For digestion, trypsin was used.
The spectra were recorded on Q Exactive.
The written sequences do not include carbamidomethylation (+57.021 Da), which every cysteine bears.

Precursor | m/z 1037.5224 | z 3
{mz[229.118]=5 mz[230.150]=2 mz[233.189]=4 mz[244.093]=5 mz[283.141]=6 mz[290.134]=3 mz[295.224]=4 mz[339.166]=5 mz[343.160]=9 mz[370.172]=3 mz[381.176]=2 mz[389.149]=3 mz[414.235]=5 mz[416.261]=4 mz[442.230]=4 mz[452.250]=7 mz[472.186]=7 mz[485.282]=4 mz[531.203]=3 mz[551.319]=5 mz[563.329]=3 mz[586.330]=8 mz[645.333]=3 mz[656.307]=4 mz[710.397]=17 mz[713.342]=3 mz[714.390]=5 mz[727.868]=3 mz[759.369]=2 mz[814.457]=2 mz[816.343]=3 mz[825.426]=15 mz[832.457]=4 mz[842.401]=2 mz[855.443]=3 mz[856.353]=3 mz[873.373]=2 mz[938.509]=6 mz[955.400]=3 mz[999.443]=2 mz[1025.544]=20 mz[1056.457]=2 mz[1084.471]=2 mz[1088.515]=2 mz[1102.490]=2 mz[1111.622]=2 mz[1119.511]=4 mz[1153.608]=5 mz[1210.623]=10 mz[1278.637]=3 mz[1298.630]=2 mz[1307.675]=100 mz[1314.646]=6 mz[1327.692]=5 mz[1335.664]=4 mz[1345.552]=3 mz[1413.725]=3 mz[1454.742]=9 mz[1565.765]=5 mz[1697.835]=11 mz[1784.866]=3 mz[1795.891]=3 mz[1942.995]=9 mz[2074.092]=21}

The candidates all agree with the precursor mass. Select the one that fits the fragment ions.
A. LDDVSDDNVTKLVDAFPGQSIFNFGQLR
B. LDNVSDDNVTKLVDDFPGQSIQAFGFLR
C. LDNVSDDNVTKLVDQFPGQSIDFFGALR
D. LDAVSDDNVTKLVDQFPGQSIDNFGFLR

C, peptide LDNVSDDNVTKLVDQFPGQSIDFFGALR. Matches among the b and y ions: 3 for A, 8 for B, 17 for C and 1 for D.

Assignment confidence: secure, 99%
Peak assignments: 229.118 -> b(2); 230.150 -> internal TK; 244.093 -> internal DQ; 283.141 -> internal PGQ; 343.160 -> b(3); 370.172 -> internal PGQS; 414.235 -> a(4); 416.261 -> y(4); 442.230 -> b(4); 563.329 -> y(5); 645.333 -> y(12)-H2O(2+); 710.397 -> y(6); 727.868 -> y(13)(2+); 825.426 -> y(7); 938.509 -> y(8); 955.400 -> b(9)-NH3; 1025.544 -> y(9); 1056.457 -> b(10)-NH3; 1153.608 -> y(10); 1210.623 -> y(11); 1307.675 -> y(12); 1314.646 -> b(12); 1413.725 -> b(13); 1454.742 -> y(13); 1565.765 -> y(14)-NH3; 1697.835 -> y(15)